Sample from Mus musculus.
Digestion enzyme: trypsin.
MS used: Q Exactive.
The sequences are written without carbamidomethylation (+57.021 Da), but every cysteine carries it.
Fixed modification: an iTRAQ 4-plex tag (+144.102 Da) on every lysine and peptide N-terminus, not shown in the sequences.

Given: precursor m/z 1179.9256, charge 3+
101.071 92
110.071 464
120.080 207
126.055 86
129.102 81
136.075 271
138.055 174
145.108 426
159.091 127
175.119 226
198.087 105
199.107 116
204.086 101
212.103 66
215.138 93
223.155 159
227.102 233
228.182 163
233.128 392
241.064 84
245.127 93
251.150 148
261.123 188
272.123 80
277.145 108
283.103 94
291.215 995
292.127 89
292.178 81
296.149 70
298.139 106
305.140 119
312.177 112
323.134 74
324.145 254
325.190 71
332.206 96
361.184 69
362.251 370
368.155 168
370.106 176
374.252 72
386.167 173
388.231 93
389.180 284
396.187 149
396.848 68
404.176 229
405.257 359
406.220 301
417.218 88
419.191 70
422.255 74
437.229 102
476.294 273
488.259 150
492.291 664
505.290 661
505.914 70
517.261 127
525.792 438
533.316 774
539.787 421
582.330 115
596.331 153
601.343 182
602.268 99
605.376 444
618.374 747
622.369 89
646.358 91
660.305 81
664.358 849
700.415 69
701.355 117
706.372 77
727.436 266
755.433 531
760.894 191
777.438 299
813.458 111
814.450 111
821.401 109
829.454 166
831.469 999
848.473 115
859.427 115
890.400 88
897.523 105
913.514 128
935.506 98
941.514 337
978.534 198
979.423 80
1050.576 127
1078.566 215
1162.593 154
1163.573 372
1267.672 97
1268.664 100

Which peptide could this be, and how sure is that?
FNVLHWHIVDDQSFPYQSTTFPELSNK (prob. 99%)

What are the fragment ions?
291.215: y1 +K
405.257: y2 +N
492.291: y3 +S
605.376: y4 +L
831.469: y6 +PE
978.534: y7 +F
1267.672: y10 +STT
292.178: b1 +F
406.220: b2 +N
505.290: b3 +V
618.374: b4 +L
755.433: b5 +H
941.514: b6 +W
1078.566: b7 +H
539.787: b7(2+)
596.331: b8(2+) +I
760.894: b11(2+) +VDD
388.231: y2-NH3
813.458: y6-H2O
814.450: y6-NH3
488.259: b3-NH3
601.343: b4-NH3
859.427: b13-H2O(2+)
727.436: a5
913.514: a6
1050.576: a7
199.107: int(PE-CO)
223.155: int(LH-CO)
227.102: int(PE)
233.128: int(PY-CO)
245.127: int(FP)
251.150: int(LH)
261.123: int(PY)
292.127: int(YQ)
296.149: int(HW-CO)
324.145: int(HW)
389.180: int(PYQ)
437.229: int(LHW)
101.071: immonium Q
110.071: immonium H
120.080: immonium F
136.075: immonium Y
159.091: immonium W
145.108: whole tag

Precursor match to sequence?
Calculated m/z 1179.9276 implies an error of -1.7 ppm.

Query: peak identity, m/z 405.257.
Peak at m/z 405.257, assigned y2: the last 2 residues (NK), charge 1+.

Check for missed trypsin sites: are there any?
It has none.

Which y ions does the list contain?
y1, y2, y3, y4, y6, y7 and y10.